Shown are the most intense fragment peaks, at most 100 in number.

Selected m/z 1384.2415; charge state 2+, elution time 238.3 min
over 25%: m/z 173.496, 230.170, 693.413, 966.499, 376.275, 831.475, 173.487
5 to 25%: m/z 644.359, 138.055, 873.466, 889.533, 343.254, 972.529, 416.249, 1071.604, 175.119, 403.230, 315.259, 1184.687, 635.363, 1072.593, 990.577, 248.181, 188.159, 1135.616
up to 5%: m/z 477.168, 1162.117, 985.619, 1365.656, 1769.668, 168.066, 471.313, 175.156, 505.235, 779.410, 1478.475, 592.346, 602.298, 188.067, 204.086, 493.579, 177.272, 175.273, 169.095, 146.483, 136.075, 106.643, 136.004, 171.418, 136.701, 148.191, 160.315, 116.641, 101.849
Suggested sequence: (tmt)-WLDTQVVLAM(ox)PYDTPVPGYK(tmt)
Confidence in the match: 99%
Calculated monoisotopic mass: 2766.4708 Da | Mass error: -0.9 ppm | Cleavages seen: 10 of 19 | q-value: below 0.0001 | Measured neutral mass: 2766.468 Da | Order taken from the database: L2-D3, T4-Q5, A9-D13, P15-V16, P17-Y19
Annotated peaks:
376.275 y1
693.413 y4
889.533 y6
990.577 y7
416.249 b1
644.359 b3
873.466 b5
972.529 b6
1071.604 b7
1184.687 b8
136.075 immonium Y
230.170 tag ion
Probable co-eluting peptide: (tmt)-IYEGSILEADC(cam)DILIPAASEK(tmt), charge 2, m/z 1383.24; its peaks: y3 592.346, b3 635.363, b5 779.410, y6 831.475

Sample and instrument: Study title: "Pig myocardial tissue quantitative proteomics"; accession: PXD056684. Sample: Sus scrofa domesticus. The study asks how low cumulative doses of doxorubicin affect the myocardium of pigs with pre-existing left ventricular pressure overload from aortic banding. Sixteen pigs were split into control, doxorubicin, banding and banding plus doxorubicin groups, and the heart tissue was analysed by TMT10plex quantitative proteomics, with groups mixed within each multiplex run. Proteins were cut into peptides with trypsin. Peptides were fragmented with HCD and the spectra were recorded on Orbitrap Fusion.